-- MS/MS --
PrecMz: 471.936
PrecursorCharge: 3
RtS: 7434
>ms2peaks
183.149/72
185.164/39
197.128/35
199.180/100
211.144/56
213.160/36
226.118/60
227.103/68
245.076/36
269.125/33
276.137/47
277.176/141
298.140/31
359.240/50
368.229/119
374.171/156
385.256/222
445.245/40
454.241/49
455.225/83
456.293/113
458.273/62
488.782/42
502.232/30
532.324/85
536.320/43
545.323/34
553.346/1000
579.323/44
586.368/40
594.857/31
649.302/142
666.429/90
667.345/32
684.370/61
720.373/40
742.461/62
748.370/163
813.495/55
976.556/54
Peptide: M(+15.99)KPEFVLPAPIR
Match confidence: secure, 99%
Modified residues: oxidation on M1
Chemical formula: C66H108N16O16S
Bond coverage: 7 of 11
Neutral mass: 1412.786 Da
Order taken from the database: M1-K2, P3-E4, P10-R12
Peak assignments: internal LP-CO at 183.149, internal VL-CO at 185.164, internal LP at 211.144, internal VL at 213.160, internal PE at 227.103, b2 at 276.137, y5++ at 277.176, y3-NH3 at 368.229, internal PEF at 374.171, y3 at 385.256, y4 at 456.293, b4 at 502.232, y5-NH3 at 536.320, y5 at 553.346, b5 at 649.302, y6 at 666.429, b6-CH4SO at 684.370, a6 at 720.373, b6 at 748.370
Likely interfering peptide: LIVLYNIKPSVR, charge 3, m/z 472.30; its peaks: y4 at 458.273, y5 at 586.368, y7 at 813.495, y8 at 976.556

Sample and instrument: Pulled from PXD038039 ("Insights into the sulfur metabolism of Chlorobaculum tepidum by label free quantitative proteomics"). Sample organism: Chlorobaculum tepidum TLS. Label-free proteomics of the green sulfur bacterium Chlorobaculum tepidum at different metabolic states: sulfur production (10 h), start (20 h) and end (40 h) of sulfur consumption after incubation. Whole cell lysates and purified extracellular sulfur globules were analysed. Sample conditions: material: whole cell lysate; time: 20 hours post incubation. Cleaved with trypsin. MS/MS fragmentation: HCD.